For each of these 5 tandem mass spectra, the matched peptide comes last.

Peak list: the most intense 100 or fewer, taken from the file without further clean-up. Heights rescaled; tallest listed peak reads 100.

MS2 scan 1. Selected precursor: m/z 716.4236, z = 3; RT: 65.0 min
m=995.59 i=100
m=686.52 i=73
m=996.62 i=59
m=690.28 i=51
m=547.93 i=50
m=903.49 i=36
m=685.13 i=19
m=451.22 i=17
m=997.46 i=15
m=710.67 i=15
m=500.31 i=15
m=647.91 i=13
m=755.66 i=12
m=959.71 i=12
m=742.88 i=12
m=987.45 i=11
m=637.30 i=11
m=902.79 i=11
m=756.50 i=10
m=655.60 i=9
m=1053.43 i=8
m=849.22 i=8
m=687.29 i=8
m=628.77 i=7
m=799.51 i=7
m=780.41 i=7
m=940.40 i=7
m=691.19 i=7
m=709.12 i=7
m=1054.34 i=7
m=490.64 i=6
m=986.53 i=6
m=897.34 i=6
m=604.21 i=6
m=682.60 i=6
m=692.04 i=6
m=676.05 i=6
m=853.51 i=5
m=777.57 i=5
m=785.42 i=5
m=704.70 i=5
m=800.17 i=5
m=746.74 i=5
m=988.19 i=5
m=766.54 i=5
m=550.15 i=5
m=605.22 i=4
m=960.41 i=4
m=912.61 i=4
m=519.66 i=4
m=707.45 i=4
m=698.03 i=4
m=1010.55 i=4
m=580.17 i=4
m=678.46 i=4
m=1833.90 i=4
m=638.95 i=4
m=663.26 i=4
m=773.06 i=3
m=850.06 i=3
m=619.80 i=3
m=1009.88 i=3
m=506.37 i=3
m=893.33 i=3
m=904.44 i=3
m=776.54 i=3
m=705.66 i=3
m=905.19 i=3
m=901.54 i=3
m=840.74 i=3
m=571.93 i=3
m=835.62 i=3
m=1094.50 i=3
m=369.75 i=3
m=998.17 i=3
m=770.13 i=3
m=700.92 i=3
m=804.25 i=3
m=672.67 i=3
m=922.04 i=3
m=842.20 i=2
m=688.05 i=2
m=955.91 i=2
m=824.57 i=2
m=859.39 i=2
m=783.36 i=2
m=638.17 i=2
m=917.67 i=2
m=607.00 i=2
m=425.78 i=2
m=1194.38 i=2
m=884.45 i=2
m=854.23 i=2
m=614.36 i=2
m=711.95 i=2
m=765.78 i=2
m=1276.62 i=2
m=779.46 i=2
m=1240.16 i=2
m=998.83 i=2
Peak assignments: y1 451.22, b4^2 547.93, y2 637.30, y2 iso1 638.17, b6^2 647.91, parent-H2O^3 710.67, b8^2 755.66, y3 766.54, b9^2 849.22, y4 853.51, y5 940.40, y6 1053.43, y6 iso1 1054.34, b4 1094.50
Leading candidate: (tmtpro)-K(tmtpro)LEDLSSEWK(tmtpro) (0.99)
Modifications: a TMTpro tag on the N-terminus, a TMTpro tag on K1 and a TMTpro tag on K10
Elemental formula: C79[13C]21H162N16[15N]6O28
Cleavages seen: 6 of 9
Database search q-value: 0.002
Observed mass: 2146.249 Da
Residues the ladder does not order: K1-D4

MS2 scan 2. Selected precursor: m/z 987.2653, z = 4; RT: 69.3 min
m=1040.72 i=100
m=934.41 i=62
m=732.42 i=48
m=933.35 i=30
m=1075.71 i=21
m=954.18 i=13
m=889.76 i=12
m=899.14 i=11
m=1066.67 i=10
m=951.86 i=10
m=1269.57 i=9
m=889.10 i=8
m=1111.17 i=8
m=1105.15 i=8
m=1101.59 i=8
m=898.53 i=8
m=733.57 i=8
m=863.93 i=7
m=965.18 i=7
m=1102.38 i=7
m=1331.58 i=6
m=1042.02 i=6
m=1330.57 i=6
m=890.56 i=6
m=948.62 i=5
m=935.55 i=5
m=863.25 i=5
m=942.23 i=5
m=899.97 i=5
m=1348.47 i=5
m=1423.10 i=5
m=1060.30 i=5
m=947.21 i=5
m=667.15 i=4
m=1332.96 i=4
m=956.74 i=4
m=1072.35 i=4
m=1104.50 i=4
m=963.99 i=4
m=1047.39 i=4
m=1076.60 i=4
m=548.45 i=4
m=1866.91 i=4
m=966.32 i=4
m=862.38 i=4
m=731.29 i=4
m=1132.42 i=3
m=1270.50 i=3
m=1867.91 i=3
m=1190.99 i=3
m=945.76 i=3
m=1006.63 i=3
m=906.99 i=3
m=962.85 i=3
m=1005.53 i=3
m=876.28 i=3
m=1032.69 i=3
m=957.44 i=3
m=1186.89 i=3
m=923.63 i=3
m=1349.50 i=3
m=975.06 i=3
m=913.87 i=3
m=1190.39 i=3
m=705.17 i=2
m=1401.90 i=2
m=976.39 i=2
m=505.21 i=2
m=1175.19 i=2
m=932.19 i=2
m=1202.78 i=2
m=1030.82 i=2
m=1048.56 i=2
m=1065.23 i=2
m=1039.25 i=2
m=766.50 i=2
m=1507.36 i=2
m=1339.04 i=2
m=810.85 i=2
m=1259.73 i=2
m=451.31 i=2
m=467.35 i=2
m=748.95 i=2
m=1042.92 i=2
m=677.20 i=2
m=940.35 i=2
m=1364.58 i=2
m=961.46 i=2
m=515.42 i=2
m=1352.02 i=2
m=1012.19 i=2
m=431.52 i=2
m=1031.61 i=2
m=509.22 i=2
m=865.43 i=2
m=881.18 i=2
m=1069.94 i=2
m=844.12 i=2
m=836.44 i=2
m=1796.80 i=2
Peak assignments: b2 505.21, y2 548.45, y4 732.42, y4 iso1 733.57, b5 862.38, y16^2 899.14, b6 933.35, b17^2 934.41, y19^2 1040.72, b20-H2O^2 1066.67, b20^2 1075.71, b8 1101.59, y21^2 1104.50, b21^2 1111.17, b10 1269.57, b10 iso1 1270.50, y28^2 1423.10, y30^2 1507.36, b17 1866.91, b17 iso1 1867.91
Leading candidate: (tmtpro)-AEPM(ox)LAPAPAPAEATGAPGEAPAPAAELGESAPSPK(tmtpro) (0.98)
Modifications: a TMTpro tag on the N-terminus, oxidation on M4 and a TMTpro tag on K36
Elemental formula: C161[13C]14H279N39[15N]4O57S
Cleavages seen: 11 of 35
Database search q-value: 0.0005
Observed mass: 3945.032 Da
Residues the ladder does not order: A1-E2, P3-L5, P7-A8, P9-A10, P11-T15, G16-A17, P18-E20, P22-A32, P33-S34, P35-K36

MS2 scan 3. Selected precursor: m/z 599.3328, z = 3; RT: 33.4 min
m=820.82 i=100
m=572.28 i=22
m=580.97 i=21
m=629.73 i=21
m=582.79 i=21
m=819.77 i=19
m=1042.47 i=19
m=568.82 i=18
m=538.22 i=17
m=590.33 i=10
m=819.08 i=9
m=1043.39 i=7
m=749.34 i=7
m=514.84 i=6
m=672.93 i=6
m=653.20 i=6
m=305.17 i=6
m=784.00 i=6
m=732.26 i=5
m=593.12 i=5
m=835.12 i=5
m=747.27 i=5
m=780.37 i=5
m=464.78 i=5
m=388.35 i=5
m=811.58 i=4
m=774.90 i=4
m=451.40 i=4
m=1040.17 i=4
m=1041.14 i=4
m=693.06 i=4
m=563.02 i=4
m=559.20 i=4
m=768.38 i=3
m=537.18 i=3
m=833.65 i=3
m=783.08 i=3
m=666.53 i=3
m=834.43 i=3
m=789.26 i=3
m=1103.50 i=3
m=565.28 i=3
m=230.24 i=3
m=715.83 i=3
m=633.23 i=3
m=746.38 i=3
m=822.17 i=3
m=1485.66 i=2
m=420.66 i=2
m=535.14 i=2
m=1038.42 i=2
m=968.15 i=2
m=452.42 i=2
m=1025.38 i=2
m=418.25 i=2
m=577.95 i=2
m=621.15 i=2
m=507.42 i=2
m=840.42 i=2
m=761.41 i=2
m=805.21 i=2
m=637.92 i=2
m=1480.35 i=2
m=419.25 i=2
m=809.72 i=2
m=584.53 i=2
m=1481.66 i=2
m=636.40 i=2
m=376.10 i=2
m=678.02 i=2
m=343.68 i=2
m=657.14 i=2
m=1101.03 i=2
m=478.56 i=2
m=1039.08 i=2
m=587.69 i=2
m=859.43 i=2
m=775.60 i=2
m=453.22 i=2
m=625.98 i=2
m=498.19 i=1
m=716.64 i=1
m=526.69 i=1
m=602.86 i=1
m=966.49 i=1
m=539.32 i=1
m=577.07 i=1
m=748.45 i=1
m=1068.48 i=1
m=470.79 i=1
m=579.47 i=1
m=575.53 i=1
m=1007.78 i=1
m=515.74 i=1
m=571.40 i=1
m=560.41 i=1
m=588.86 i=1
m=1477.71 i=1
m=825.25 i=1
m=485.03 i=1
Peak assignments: b3^2 514.84, y2 538.22, y2 iso1 539.32, b4^2 572.28, b5^2 629.73, y3 653.20, y6^2 666.53, y4 768.38
Leading candidate: (tmtpro)-C(cam)MK(tmtpro)DDSK(tmtpro) (0.95)
Modifications: a TMTpro tag on the N-terminus, carbamidomethylation on C1, a TMTpro tag on K3 and a TMTpro tag on K7
Elemental formula: C57[13C]21H133N13[15N]6O23S2
Cleavages seen: 4 of 6
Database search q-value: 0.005
Observed mass: 1794.977 Da
Residues the ladder does not order: M2-K3, S6-K7

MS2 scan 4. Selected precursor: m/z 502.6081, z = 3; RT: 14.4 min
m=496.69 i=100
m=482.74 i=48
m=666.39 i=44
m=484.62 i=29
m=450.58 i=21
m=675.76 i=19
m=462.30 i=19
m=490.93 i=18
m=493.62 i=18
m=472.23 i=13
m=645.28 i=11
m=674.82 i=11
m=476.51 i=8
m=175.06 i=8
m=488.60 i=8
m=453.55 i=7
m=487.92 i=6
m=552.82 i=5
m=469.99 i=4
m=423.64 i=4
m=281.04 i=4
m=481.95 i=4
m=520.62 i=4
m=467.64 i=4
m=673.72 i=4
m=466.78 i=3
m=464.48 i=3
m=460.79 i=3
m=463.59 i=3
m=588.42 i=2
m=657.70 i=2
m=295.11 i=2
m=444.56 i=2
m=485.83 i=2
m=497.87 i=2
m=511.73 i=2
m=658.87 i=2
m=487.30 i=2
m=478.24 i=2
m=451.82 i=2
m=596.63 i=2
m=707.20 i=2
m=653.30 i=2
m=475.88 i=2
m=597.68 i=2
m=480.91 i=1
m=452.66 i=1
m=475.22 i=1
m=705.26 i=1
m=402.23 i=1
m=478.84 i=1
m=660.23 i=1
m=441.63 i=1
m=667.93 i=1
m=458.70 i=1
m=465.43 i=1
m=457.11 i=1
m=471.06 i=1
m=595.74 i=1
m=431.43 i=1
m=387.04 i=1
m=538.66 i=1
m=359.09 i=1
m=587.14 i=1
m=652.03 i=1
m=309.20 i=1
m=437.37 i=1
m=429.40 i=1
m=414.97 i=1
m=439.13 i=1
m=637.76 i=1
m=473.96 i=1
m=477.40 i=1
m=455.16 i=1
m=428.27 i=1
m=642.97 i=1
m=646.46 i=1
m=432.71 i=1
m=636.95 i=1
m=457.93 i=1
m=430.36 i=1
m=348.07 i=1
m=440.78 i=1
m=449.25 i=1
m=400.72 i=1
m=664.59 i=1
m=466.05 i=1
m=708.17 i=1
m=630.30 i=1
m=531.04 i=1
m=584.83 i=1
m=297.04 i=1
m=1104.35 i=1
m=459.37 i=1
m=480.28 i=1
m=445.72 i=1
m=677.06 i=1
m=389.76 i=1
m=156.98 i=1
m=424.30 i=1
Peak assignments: y1 175.06, b2^2 295.11, b4^2 423.64, y7-H2O^2 or y7-NH3^2 450.58, b5^2 488.60, parent-H2O^3 496.69, b6^2 552.82, b7^2 588.42, b8^2 666.39
Leading candidate: (tmtpro)-QRQEEEARR (0.95)
Modifications: a TMTpro tag on the N-terminus
Elemental formula: C54[13C]7H105N21[15N]2O21
Cleavages seen: 6 of 8
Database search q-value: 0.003
Observed mass: 1504.802 Da
Residues the ladder does not order: Q1-R2, Q3-E4

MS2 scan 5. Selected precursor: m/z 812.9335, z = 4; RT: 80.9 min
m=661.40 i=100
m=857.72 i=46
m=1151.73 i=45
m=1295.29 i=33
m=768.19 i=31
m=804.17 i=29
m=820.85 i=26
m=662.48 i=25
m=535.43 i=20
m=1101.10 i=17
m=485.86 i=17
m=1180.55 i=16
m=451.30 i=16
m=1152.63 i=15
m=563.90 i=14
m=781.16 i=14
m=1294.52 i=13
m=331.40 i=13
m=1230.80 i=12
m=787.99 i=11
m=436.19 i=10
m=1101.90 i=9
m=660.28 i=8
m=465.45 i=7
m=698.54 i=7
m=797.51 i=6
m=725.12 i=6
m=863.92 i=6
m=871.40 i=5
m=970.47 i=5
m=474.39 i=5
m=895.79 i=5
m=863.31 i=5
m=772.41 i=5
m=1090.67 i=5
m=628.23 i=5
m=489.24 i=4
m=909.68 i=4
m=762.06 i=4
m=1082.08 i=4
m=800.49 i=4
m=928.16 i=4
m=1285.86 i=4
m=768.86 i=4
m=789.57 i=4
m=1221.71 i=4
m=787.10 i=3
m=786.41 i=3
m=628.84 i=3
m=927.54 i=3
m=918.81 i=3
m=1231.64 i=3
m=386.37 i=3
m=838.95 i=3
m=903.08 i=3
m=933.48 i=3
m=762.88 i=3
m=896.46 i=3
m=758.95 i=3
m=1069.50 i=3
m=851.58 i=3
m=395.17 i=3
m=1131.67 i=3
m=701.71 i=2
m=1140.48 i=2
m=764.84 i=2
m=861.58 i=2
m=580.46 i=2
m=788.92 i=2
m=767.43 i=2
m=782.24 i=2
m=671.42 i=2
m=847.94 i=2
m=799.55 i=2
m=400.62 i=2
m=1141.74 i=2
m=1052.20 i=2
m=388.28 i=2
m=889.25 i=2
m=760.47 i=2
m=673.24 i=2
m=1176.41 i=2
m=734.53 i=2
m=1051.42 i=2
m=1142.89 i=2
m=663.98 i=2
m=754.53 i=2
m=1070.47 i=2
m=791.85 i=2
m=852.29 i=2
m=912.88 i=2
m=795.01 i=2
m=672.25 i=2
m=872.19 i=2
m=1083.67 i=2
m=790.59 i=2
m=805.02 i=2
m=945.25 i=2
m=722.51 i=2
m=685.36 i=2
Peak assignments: y3^2 331.40, b6^2 436.19, y1 451.30, b7^2 485.86, b2 489.24, b8^2 535.43, b9^2 563.90, y3 661.40, y3 iso1 662.48, y4 789.57, y4 iso1 790.59, b5 800.49, b6 871.40, b7 970.47, y17^2 1090.67, b18^2 1101.10, b19^2 1151.73, b20^2 or y19-H2O^2 1180.55, b21^2 1230.80, b22^2 1294.52
Leading candidate: (tmtpro)-LAPVDAVVGESADFEC(cam)HVTGTQPIK(tmtpro) (0.99)
Modifications: a TMTpro tag on the N-terminus, carbamidomethylation on C16 and a TMTpro tag on K25
Elemental formula: C131[13C]14H232N32[15N]4O45S
Cleavages seen: 11 of 24
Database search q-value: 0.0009
Observed mass: 3247.705 Da
Residues the ladder does not order: L1-A2, P3-D5, E10-V18, G20-T21, P23-I24

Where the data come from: Source species: Homo sapiens. The study asks how extracellular matrix remodelling in heart failure changes the RNA-binding protein hnRNPC, its localisation to the sarcomeric Z-disk, and alternative splicing. The proteomics part uses hnRNPC immunoprecipitation and TMT-labelled quantitative proteomics. Digestion was done with trypsin. MS/MS on Orbitrap Fusion Lumos, fragmentation by CID. MS2 resolution: low (0.5 m/z tolerance).